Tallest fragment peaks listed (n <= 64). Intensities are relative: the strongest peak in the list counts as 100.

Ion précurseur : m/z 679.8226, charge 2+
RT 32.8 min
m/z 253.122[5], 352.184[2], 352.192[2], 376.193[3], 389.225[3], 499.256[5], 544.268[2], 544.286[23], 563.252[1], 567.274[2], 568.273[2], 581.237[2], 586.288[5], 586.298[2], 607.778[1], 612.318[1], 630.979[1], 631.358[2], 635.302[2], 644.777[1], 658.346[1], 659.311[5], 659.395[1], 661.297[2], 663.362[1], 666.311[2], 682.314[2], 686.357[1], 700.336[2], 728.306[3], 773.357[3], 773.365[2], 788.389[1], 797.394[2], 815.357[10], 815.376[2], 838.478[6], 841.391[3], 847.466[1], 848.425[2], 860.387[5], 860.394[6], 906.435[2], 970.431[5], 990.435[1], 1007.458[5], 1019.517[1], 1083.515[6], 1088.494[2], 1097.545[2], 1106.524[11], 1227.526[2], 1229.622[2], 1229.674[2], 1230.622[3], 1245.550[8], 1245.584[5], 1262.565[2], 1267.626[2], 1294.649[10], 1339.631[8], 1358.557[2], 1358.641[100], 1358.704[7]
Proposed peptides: {"M(ox)KIELFDM(ox)SGR": "90%"}
Modifications: oxidation on M1 and oxidation on M8 | Theoretical neutral mass: 1357.6370 Da | Precursor mass error: -4.7 ppm | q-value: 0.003 | Measured neutral mass: 1357.631 Da | Stretches of unproven order: M1-K2, D7-R11
Explained peaks: parent (1358.641) | y(9) (1083.515) | y(8) (970.431) | y(6) (728.306) | b(3) (389.225) | y(7) (841.391) | y(5) (581.237) | y(8)-CH4SO (906.435) | b(5) (631.358) | y(9)-CH4SO (1019.517)

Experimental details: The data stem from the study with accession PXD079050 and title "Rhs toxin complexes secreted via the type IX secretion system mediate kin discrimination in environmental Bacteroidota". Taxonomy: Chryseobacterium nematophagum. Conditions of this sample: material: culture supernatant (secreted proteins); genotype: wild type; time: overnight culture; extract: TCA precipitation. Peptides were generated by digestion with trypsin. For these measurements the instrument was timsTOF HT.